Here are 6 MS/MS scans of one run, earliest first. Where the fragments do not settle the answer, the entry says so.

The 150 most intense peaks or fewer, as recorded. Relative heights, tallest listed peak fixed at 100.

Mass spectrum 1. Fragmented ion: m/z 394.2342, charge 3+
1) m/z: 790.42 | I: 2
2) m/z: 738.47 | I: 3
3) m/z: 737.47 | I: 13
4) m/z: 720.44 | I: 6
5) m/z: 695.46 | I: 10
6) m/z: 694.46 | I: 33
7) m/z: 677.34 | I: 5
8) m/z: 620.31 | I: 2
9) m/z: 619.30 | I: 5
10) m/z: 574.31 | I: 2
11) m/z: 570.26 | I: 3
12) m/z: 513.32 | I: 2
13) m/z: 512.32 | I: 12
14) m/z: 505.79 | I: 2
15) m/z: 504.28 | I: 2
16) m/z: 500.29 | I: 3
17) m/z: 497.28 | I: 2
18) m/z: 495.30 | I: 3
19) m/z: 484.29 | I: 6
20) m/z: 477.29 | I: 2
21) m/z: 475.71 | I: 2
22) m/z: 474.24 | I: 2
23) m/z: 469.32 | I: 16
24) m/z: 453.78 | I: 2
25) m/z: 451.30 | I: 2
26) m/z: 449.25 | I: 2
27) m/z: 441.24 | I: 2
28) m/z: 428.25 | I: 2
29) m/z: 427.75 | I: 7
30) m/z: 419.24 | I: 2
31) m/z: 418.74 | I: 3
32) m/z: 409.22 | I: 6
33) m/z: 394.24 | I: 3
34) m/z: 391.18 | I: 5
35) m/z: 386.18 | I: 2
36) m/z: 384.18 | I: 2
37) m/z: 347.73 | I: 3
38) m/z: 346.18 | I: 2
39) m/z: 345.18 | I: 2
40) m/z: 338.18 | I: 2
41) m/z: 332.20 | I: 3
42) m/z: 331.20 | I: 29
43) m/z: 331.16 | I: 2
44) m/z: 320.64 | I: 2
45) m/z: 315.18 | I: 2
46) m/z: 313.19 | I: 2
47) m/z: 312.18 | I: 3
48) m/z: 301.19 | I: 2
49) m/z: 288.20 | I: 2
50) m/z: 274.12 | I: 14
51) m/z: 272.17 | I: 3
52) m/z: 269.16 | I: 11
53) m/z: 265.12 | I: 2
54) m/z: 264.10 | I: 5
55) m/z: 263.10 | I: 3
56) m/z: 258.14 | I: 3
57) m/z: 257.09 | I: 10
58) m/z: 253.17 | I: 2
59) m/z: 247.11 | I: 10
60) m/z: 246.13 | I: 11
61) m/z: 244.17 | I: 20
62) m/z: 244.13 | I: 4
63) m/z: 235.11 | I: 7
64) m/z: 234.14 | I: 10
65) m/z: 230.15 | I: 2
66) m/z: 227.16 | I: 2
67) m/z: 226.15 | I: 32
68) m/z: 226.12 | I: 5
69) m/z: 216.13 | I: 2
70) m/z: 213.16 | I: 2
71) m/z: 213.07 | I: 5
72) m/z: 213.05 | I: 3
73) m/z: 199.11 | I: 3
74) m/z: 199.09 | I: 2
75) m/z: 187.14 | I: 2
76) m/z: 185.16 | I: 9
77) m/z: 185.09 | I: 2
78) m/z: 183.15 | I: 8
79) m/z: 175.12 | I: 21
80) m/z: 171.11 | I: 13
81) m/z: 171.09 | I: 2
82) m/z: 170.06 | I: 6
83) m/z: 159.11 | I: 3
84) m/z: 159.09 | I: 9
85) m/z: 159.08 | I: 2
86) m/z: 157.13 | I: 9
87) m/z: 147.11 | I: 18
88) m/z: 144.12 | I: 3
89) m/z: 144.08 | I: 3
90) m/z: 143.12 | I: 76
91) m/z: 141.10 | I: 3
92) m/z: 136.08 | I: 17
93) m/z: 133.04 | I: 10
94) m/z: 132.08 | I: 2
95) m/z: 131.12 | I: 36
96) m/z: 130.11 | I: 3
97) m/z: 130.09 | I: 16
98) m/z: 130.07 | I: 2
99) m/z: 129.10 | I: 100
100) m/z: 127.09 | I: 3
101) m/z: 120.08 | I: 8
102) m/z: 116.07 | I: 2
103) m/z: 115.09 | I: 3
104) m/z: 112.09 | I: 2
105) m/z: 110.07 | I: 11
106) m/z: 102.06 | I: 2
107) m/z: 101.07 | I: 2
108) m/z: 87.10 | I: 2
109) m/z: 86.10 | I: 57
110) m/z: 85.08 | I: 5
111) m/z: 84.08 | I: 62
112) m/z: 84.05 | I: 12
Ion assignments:
ion	m/z
y1	147.11
y2	244.17
y4	469.32
y6	737.47
y7 2+	449.25
b2	171.11
y1-H2O	129.10
y1-NH3	130.09
y2-H2O	226.15
y4-H2O	451.30
y6-NH3	720.44
y8-NH3 2+	497.28
a2	143.12
immonium K-NH3	84.08
immonium L/I	86.10
immonium C(cam)	133.04
immonium K-NH3 iso1	85.08
immonium L/I iso1	87.10
y1-H2O iso1	130.11
a2 iso1	144.12
y2-H2O iso1	227.16
y6 iso1	738.47
Candidates:
1) AVLC[+57.0215]PK[+43.0058]PKPK | tentative
2) AVLC[+57.0215]PKPK[+43.0058]PK | doubtful
3) [+43.0058]-AVLC[+57.0215]PKPKPK | doubtful

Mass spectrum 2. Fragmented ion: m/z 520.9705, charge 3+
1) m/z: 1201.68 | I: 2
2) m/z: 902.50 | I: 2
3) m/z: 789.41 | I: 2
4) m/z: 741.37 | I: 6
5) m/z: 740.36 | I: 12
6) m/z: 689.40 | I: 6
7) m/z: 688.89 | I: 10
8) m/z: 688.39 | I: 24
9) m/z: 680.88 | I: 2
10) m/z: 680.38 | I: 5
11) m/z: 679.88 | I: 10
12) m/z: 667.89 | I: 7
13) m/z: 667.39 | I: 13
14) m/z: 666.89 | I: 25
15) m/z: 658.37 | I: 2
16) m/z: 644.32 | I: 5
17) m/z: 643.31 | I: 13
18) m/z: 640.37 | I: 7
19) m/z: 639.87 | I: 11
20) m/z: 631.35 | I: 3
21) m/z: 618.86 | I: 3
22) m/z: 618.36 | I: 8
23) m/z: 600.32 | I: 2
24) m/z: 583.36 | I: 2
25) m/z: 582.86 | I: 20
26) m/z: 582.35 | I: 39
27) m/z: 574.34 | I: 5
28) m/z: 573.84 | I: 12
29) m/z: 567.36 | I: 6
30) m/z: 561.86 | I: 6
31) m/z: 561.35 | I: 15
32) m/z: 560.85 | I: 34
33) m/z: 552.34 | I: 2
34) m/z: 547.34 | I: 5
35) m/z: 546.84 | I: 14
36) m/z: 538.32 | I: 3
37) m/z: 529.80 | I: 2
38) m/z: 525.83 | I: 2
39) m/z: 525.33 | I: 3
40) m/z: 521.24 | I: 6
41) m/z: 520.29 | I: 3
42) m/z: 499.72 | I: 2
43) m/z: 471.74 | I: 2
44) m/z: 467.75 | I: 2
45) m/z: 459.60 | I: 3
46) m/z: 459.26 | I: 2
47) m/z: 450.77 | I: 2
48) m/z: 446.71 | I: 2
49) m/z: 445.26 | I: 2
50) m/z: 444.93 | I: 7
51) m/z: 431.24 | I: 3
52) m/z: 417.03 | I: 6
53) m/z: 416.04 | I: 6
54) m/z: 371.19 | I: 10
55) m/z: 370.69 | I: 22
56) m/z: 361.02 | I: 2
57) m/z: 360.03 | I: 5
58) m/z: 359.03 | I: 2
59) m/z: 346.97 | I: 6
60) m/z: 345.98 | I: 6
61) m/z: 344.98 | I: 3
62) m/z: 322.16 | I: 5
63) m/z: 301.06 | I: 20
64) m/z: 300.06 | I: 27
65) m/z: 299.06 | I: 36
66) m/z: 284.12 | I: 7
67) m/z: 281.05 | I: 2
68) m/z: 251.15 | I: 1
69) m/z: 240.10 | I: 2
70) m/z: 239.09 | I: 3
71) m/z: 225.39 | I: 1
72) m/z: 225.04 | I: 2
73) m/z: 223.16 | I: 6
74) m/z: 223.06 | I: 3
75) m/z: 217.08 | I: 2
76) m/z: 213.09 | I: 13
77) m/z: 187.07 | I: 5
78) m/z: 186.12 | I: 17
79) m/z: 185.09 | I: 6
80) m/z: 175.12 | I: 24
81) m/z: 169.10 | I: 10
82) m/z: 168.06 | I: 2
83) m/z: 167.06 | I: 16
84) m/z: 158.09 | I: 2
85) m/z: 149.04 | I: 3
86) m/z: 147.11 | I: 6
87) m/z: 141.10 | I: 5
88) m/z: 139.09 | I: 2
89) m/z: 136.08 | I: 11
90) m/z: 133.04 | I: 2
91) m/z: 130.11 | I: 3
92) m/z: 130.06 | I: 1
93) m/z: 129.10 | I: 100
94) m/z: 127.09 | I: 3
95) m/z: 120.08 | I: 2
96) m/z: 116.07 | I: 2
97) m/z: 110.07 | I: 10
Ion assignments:
ion	m/z
y1	175.12
y5	567.36
y9 2+	546.84
y10 2+	582.35
y11 2+	639.87
y12 2+	688.39
y12 3+	459.26
b2	186.12
y1-NH3	158.09
y9-NH3 2+	538.32
y10-NH3 2+	573.84
y11-NH3 2+	631.35
y12-NH3 2+	679.88
b2-NH3	169.10
internal-PDA	284.12
y12 3+ iso1	459.60
y9 2+ iso1	547.34
y10-NH3 2+ iso1	574.34
y10 2+ iso1	582.86
y10 2+ iso2	583.36
y11 2+ iso1	640.37
y12-NH3 2+ iso1	680.38
y12-NH3 2+ iso2	680.88
y12 2+ iso1	688.89
y12 2+ iso2	689.40
Candidates:
1) GKPDAPTK[+43.0058]RPPVVR | doubtful

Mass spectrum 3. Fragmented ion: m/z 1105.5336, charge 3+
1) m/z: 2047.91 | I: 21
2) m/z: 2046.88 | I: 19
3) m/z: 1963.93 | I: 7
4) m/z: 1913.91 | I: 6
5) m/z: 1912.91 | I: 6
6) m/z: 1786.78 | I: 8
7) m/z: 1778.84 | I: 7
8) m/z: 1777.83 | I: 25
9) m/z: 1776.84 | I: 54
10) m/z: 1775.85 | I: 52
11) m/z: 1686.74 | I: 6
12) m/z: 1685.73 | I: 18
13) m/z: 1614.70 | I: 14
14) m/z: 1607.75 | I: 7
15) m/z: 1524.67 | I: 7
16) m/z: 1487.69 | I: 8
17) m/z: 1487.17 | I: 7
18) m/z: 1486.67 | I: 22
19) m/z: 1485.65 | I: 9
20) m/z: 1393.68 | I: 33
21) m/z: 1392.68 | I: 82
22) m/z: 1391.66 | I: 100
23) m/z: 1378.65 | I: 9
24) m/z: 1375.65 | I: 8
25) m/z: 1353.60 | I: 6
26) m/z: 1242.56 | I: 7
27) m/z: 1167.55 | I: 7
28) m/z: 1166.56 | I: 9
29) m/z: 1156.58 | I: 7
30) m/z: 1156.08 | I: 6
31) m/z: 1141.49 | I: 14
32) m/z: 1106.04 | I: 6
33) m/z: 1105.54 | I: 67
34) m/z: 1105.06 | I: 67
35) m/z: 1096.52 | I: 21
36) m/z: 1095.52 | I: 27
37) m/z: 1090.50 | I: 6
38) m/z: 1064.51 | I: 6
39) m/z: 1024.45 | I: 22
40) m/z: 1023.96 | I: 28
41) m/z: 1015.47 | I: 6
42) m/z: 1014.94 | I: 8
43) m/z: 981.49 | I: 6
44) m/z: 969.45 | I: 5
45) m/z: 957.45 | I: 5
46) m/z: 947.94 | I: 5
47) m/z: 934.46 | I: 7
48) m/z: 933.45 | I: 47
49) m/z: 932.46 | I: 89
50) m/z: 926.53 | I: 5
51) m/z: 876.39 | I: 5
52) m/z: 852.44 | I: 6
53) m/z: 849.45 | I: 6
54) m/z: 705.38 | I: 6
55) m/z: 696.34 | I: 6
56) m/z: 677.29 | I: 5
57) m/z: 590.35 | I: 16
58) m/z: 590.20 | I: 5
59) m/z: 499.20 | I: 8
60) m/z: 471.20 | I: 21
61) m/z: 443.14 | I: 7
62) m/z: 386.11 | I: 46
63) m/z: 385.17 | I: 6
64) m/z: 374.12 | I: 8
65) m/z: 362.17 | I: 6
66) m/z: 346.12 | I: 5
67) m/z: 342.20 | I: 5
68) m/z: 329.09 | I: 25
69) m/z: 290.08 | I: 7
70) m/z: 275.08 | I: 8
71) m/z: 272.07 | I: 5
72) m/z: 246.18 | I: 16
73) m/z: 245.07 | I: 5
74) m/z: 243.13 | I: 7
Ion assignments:
ion	m/z
y8	932.46
y9	1095.52
y10	1166.56
y12	1391.66
y12 2+	696.34
y14	1607.75
y16	1775.85
y17	1912.91
y21 2+	1156.08
b3	342.20
internal-ESE	346.12
internal-EDE	374.12
internal-PATD	385.17
y9 iso1	1096.52
y21 2+ iso1	1156.58
y12 iso1	1392.68
y12 iso2	1393.68
y16 iso1	1776.84
y16 iso2	1777.83
y16 iso3	1778.84
y17 iso1	1913.91
Candidates:
1) VLESEDEEAALTLHPATDPQAYPTSAHYTR picked at isotope +2 | fairly confident

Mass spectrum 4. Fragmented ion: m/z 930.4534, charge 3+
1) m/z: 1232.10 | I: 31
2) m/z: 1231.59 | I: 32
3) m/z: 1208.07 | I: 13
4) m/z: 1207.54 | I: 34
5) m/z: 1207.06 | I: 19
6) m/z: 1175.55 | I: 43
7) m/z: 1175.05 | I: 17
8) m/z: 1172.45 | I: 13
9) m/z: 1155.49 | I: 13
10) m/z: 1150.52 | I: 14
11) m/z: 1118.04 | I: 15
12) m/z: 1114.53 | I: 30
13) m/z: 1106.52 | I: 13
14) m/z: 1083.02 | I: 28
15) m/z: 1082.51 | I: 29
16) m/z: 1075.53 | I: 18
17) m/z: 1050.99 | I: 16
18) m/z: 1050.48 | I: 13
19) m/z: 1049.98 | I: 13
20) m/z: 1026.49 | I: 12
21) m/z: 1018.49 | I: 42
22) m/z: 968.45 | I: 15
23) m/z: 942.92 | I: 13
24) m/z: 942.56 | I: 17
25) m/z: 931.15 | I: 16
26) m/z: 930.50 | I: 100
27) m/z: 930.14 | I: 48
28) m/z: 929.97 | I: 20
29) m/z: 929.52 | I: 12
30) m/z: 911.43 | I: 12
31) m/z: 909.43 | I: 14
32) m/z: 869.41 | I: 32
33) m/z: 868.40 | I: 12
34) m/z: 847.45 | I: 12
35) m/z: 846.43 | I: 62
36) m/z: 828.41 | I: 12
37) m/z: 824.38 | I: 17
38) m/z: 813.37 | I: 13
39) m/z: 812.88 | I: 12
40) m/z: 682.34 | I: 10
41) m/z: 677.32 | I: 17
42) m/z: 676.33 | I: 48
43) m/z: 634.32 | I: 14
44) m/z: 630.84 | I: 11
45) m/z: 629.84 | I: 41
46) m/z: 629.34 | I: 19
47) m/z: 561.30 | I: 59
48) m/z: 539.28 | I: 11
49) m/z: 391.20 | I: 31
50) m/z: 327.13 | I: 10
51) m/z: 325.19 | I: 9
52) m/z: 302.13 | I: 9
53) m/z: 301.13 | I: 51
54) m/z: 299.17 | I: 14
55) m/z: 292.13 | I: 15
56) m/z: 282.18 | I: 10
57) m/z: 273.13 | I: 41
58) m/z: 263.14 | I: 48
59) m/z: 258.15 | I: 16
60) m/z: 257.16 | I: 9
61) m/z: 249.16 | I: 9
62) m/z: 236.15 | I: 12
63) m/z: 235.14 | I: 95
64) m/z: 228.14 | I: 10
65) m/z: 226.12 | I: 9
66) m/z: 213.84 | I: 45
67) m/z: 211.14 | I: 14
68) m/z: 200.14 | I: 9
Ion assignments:
ion	m/z
y3	391.20
y5	634.32
y13 2+	812.88
y14 2+	869.41
y15 2+	942.92
y17 2+	1049.98
y18 2+	1114.53
y20 2+	1207.06
b2	263.14
b5	561.30
y20-CH4SO 2+	1175.05
a2	235.14
internal-LNA	299.17
a2 iso1	236.15
y13 2+ iso1	813.37
y17 2+ iso1	1050.48
y17 2+ iso2	1050.99
y20-CH4SO 2+ iso1	1175.55
Candidates:
1) VYLNAETLM[+15.9949]LNIQDEEFDRSSER picked at isotope +1 | fairly confident

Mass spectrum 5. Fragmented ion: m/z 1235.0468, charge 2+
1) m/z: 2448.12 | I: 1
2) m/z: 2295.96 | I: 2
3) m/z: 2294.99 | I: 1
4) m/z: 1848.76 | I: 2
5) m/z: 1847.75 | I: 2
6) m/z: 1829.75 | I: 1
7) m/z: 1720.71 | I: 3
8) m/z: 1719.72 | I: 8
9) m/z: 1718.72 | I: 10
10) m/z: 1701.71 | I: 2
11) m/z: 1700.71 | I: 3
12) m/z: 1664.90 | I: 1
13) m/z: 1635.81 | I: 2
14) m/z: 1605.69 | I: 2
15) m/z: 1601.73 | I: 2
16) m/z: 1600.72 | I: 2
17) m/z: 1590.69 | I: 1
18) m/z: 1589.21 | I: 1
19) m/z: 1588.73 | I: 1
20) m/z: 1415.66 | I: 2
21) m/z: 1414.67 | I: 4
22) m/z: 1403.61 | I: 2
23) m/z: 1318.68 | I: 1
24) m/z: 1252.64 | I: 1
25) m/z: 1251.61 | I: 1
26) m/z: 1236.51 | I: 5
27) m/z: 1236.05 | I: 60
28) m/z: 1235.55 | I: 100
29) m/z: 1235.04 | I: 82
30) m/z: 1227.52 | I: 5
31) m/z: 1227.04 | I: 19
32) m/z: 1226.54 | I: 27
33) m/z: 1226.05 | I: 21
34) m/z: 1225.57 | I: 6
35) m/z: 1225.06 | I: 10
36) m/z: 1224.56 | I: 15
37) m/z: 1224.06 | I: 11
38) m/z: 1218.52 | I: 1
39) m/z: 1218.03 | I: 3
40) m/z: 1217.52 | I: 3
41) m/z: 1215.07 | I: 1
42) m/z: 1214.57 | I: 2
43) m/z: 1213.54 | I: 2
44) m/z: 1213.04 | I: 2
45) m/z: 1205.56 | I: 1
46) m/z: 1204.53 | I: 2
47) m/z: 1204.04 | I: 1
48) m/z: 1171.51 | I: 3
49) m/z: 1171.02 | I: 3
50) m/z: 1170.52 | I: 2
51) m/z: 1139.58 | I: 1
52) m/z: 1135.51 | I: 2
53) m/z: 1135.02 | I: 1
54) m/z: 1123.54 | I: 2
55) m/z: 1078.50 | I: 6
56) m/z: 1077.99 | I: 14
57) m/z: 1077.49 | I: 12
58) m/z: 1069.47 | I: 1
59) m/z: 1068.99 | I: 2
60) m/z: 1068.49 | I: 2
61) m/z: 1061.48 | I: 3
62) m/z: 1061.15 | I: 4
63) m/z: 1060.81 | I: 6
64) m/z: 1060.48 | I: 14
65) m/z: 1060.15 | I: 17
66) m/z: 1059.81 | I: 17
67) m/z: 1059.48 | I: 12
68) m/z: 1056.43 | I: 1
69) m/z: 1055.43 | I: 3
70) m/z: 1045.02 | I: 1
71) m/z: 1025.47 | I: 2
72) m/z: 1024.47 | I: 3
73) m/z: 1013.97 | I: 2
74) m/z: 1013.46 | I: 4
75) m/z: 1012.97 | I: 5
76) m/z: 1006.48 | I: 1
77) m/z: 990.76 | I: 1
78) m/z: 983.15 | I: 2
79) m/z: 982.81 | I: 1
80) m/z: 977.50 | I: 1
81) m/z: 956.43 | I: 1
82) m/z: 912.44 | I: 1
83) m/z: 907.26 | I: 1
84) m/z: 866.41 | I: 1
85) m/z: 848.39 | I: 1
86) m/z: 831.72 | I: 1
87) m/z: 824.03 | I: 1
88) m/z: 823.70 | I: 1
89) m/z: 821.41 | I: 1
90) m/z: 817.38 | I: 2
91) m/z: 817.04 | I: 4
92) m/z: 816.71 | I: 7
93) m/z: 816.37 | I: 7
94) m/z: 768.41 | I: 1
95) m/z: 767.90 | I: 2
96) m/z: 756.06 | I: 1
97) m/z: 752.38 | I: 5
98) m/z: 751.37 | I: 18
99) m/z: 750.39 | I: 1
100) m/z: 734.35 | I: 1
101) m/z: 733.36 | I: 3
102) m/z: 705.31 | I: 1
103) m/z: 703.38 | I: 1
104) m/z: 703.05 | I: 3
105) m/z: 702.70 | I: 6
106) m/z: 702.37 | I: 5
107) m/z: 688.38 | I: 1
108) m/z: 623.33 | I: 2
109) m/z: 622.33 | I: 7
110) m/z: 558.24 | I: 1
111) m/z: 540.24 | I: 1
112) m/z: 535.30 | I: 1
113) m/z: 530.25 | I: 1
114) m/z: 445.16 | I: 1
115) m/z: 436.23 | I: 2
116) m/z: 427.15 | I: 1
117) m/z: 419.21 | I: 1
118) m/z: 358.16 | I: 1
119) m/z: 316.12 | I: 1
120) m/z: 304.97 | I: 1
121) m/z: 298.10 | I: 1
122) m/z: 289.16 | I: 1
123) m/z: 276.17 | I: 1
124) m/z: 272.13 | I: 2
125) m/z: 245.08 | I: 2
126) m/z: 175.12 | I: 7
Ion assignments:
ion	m/z
y1	175.12
y2	289.16
y3	436.23
y4	535.30
y5	622.33
y6	751.37
y7	866.41
y9	1024.47
y10	1123.54
y11	1251.61
y12	1414.67
y17 2+	956.43
y18 2+	1012.97
y19 2+	1077.49
y20 2+	1135.02
y21 2+	1170.52
b3	316.12
b4	445.16
b5	558.24
b6	705.31
b10	1055.43
b16	1718.72
b17	1847.75
b21	2294.99
y2-NH3	272.13
y3-NH3	419.21
y6-H2O	733.36
y6-NH3	734.35
y7-H2O	848.39
y14-NH3	1605.69
y19-H2O 2+	1068.49
b3-H2O	298.10
b4-H2O	427.15
b5-H2O	540.24
b16-H2O	1700.71
b17-H2O	1829.75
a5	530.25
parent-H2O 2+	1226.05
parent 2+	1235.04
internal-DE	245.08
internal-DEL	358.16
y5 iso1	623.33
y6 iso1	752.38
y18 2+ iso1	1013.46
y18 2+ iso2	1013.97
y9 iso1	1025.47
b10 iso1	1056.43
y19 2+ iso1	1077.99
y19 2+ iso2	1078.50
y21 2+ iso1	1171.02
parent-H2O 2+ iso1	1226.54
parent-H2O 2+ iso2	1227.04
parent 2+ iso1	1235.55
parent 2+ iso2	1236.05
y12 iso1	1415.66
b16-H2O iso1	1701.71
b16 iso1	1719.72
b16 iso2	1720.71
b17 iso1	1848.76
Candidates:
1) EADELFAAGEYQVGTDESVFNR with a sodium ion in place of a proton (+21.982 Da); the site is not settled | fairly confident

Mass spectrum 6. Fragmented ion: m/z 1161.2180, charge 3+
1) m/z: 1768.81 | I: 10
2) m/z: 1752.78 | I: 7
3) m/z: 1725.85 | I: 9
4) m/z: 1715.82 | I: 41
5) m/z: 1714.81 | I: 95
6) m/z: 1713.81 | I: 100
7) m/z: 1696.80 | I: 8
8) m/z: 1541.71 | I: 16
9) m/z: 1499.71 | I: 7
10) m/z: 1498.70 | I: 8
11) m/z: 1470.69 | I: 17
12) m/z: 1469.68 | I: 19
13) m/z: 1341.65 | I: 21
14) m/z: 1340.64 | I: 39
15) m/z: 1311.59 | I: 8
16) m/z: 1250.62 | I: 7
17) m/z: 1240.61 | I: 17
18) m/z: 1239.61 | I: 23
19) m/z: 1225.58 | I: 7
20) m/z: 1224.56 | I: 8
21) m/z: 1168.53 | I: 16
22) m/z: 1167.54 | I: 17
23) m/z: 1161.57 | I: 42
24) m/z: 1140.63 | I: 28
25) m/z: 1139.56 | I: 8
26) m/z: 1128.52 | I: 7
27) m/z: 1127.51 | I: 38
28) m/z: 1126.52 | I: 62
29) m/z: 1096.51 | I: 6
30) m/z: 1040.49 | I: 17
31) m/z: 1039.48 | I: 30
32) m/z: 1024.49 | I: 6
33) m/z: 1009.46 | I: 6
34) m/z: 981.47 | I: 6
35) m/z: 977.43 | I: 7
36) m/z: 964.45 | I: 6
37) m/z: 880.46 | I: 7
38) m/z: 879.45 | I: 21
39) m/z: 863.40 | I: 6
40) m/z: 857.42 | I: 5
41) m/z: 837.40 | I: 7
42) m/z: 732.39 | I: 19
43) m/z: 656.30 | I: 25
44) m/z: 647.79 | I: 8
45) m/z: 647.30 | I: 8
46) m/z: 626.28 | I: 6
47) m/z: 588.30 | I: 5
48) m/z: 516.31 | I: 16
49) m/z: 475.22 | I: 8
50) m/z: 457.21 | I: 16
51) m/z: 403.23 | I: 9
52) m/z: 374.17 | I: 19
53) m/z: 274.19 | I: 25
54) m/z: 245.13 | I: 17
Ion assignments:
ion	m/z
y2	274.19
y3	403.23
y4	516.31
y6	732.39
y7	879.45
y8	1039.48
y9	1126.52
y10	1239.61
y11	1340.64
y12	1469.68
y14	1713.81
y14 2+	857.42
b9	981.47
b10	1096.51
b12	1311.59
b12 2+	656.30
b14	1541.71
b16	1768.81
y14-NH3	1696.80
b9-NH3	964.45
b12-H2O 2+	647.30
b12-NH3 2+	647.79
a3	245.13
internal-PFE	374.17
internal-PFET	475.22
internal-PFETL	588.30
y7 iso1	880.46
y8 iso1	1040.49
y10 iso1	1240.61
y11 iso1	1341.65
y12 iso1	1470.69
y14 iso1	1714.81
y14 iso2	1715.82
Candidates:
1) SNAK[+43.0058]TAEHVDNTMVNLPFETLSC[+57.0215]FSEIEVR | fairly confident

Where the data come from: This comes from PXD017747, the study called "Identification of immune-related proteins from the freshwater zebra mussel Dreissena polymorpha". Species of origin: Dreissena polymorpha. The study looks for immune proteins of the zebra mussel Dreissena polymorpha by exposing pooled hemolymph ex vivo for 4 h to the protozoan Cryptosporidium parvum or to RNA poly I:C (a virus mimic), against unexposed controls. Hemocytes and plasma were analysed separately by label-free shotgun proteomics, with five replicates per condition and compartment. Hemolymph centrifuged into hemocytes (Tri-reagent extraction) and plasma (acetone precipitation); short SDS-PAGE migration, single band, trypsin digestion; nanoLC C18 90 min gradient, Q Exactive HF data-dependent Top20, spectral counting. Proteolysis was carried out with trypsin. The spectra were recorded on Q Exactive HF.